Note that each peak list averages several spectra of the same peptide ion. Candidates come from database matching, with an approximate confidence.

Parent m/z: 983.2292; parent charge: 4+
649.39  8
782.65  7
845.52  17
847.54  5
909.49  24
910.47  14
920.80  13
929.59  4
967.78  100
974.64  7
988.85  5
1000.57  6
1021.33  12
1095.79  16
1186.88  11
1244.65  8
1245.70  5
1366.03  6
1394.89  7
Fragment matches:
m/z 649.39: y5
m/z 909.49: y7
m/z 910.47: y7 13C
m/z 1021.33: y18++
m/z 1095.79: b19++
m/z 1186.88: y21++
m/z 1244.65: b11
m/z 1245.70: b11 13C
m/z 1366.03: b25++
Putative IDs:
  DATSEAIRDWVTNVETTHYILGSVAGPHPYPMM[+15.9949]VR | 30%
  DATSEAIRDWVTNVETTHYILGSVAGPHPYPM[+15.9949]MVR | 30%
The fragments leave the site open.

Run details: Material from Zea mays was analysed. Fragmentation was carried out by HCD. Fragments were measured at unit resolution, so match them within 0.5 m/z.